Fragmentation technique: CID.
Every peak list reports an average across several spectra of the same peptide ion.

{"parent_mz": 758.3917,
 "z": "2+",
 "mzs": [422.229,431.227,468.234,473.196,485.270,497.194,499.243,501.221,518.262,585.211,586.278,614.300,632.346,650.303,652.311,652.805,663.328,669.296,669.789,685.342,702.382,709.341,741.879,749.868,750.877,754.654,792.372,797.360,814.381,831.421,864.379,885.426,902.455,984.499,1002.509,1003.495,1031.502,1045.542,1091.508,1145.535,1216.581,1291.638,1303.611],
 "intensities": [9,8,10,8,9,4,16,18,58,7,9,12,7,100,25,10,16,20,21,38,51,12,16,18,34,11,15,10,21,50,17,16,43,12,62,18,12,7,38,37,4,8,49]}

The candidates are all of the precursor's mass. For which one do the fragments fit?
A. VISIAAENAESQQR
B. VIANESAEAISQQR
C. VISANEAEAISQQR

Candidate C, VISANEAEAISQQR. Number of matched b and y ions: 5 for A, 11 for B and 15 for C.

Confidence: 0.99
Peaks accounted for: 431.227 y3 | 468.234 b5-17 | 485.270 b5 | 518.262 y4 | 614.300 b6 | 652.311 y12(2+) | 652.805 y12(2+) iso1 | 685.342 b7 | 702.382 y6 | 749.868 prec-17(2+) | 797.360 b8-17 | 814.381 b8 | 831.421 y7 | 885.426 b9 | 902.455 y8 | 1031.502 y9 | 1145.535 y10 | 1216.581 y11 | 1303.611 y12